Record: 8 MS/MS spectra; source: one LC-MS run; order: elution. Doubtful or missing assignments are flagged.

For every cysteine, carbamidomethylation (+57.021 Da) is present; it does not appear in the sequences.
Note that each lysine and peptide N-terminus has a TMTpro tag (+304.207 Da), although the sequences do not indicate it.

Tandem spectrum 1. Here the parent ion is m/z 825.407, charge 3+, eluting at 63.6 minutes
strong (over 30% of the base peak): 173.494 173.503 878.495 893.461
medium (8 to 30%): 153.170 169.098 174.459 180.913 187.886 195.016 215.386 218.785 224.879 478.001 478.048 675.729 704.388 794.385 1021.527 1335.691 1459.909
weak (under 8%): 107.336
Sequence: ESGDTVQEETSEPNSEK - 90%
Modified residues: only the fixed ones | Protein: p21-activated protein kinase-interacting protein 1 (Pak1ip1, Q9DCE5) | Organism: Mus musculus
What each peak is:
b6+ 893.461
y5+ 878.495
b5+ 794.385
b7+ 1021.527

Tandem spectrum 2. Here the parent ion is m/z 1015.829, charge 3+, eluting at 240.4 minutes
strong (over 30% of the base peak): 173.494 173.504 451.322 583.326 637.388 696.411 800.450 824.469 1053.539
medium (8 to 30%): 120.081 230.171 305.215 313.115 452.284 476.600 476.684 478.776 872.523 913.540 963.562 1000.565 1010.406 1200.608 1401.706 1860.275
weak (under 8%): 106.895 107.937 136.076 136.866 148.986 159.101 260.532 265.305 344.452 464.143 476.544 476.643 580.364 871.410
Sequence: no reliable match

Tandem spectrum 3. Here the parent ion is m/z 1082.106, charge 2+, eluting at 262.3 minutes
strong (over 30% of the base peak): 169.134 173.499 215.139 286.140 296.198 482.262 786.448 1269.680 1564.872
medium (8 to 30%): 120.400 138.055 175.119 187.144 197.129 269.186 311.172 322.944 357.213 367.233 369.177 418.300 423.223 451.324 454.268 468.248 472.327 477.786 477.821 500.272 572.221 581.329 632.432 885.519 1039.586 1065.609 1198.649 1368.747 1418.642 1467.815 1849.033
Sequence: unidentified

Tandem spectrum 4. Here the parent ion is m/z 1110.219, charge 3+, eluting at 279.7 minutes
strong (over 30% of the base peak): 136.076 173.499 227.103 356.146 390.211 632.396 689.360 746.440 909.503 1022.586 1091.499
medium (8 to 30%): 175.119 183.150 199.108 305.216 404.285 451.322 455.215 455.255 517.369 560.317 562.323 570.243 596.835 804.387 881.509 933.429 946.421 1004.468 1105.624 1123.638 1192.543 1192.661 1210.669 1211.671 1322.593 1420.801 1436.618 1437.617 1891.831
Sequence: EINTFLTSGNYERAATFFHTHWPER - 60%
What each peak is:
b5+ 909.503
immonium Y 136.076
b6+ 1022.586
b8-H2O+ 1192.661
b7+ 1123.638
b8+ isotope 1211.671
b8+ 1210.669
b7-H2O+ 1105.624
y1+ 175.119
a5+ 881.509
tag ion 305.216

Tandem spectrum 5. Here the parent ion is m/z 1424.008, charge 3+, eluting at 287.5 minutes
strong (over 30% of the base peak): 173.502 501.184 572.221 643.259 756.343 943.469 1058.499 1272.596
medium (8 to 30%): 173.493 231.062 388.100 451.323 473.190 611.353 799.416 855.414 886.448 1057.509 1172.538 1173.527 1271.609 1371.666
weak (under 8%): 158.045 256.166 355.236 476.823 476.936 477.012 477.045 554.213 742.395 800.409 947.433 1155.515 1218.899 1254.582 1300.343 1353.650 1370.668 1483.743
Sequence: unassigned

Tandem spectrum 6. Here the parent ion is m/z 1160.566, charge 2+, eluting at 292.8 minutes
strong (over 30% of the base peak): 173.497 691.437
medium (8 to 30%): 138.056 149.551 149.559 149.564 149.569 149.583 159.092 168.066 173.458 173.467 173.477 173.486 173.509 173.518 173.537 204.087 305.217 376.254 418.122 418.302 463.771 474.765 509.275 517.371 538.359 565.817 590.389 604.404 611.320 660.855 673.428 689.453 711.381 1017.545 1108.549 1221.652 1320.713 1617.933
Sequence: not identified

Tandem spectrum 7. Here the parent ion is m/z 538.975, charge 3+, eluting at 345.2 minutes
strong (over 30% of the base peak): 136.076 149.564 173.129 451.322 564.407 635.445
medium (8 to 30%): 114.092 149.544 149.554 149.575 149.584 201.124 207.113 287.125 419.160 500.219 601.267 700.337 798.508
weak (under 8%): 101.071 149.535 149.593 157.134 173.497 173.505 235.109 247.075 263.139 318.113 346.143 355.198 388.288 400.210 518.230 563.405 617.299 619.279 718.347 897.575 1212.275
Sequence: unknown

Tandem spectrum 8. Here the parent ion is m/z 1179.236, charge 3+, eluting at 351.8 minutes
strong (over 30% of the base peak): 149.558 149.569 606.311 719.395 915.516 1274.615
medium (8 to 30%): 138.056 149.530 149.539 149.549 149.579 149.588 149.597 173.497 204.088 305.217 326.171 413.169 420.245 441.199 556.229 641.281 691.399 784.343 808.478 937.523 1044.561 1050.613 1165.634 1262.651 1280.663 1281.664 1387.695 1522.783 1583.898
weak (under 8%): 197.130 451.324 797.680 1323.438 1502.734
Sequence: no peptide assigned

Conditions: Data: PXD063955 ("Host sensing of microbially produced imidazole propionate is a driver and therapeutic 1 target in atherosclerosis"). The biological source of the sample is Mus musculus. Protease used: trypsin. Mass spectrometer Orbitrap Fusion, fragmentation HCD.